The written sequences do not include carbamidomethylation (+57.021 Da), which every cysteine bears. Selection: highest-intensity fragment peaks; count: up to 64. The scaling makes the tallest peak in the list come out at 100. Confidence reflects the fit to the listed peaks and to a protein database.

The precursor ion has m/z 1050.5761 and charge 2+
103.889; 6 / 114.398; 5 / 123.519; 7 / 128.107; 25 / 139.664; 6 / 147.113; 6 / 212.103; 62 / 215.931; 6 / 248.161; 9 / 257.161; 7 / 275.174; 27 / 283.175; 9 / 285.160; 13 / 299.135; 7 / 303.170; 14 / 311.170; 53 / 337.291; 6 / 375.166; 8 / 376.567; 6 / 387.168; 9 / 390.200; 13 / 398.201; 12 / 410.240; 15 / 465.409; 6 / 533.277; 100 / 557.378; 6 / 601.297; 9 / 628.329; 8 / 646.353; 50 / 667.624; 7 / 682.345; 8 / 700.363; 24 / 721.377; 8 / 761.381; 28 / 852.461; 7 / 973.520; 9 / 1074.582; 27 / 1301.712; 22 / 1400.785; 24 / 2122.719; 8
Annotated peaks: 147.113: y1 +K, 248.161: y2 +T, 533.277: y5 +PGM, 646.353: y6 +L, 761.381: y7 +D, 973.520: y9 +LV, 1074.582: y10 +T, 1301.712: y12 +NL, 1400.785: y13 +V, 303.170: b2 +[Acetyl]-IF, 390.200: b3 +S, 601.297: b5 +PN, 700.363: b6 +V, 285.160: b2-H2O, 682.345: b6-H2O, 128.107: a1, 275.174: a2, 212.103: int PN, 299.135: int SPN, 311.170: int PNV, 387.168: int PGMT, 398.201: int SPNV, 410.240: int PNVV
Proposed peptide: [Acetyl]-IFSPNVVNLTLVDLPGMTK, probability 85%
Modified residues: acetylation on the N-terminus | Calculated monoisotopic mass: 2099.1337 Da | Error: +1.9 ppm | Share of listed intensity explained: 83% | Backbone bonds with an ion: 12 of 18 | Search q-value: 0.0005 | Species: Homo sapiens | Neutral mass: 2099.138 Da | Order taken from the database: I1-F2, P4-N5, N8-L9, L11-V12, P15-M17

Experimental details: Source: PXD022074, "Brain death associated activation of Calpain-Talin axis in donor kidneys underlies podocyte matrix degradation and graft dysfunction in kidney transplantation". Organism: Homo sapiens. Conditions of this sample: run type: fraction series; material: kidney cortex biopsy, pooled; fraction: gel slice 09. Proteolysis was carried out with trypsin. Tandem mass spectra were obtained on Q Exactive HF.